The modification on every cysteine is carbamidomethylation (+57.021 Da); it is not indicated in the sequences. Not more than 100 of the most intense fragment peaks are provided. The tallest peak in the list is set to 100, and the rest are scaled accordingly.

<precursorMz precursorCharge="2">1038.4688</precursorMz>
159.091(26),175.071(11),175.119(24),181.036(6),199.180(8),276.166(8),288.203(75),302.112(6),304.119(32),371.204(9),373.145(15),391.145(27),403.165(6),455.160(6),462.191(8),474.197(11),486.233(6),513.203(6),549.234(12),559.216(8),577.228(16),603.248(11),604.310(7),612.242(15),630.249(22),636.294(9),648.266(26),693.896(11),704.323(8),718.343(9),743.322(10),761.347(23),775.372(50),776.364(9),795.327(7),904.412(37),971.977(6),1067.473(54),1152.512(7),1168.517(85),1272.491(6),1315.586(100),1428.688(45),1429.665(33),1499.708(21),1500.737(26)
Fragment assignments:
175.119 y1 +R
288.203 y2 +I
604.310 y5 +SND
718.343 y6 +N
775.372 y7 +G
904.412 y8 +E
1067.473 y9 +Y
1168.517 y10 +T
1315.586 y11 +F
1428.688 y12 +L
1499.708 y13 +A
175.071 b2 +SS
391.145 b4 +TD
577.228 b5 +W
648.266 b6 +A
761.347 b7 +L
559.216 b5-H2O
630.249 b6-H2O
743.322 b7-H2O
302.112 internal DW
373.145 internal GNSN
474.197 internal TDWA
486.233 internal DWAL
159.091 imm. W
Proposed sequence: SSTDWALFTYEGNSNDIR
Confidence: 99%
Lower-ranked matches: n/a
Modifications: none | Calculated mass: 2074.9232 Da | Error: -0.1 ppm | Explained intensity: 74% | Backbone bonds with an ion: 13 of 17 | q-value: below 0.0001 | Neutral mass: 2074.923 Da | Order taken from the database: T3-D4, S14-D16

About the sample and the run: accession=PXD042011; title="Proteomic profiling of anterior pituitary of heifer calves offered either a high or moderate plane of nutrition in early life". The sample derives from Bos taurus. Recorded for this sample: material: anterior pituitary; treatment: high plane of nutrition; time: 21 weeks of age. Enzyme used for proteolysis: trypsin. Fragment spectra were generated by HCD and measured on Q Exactive HF.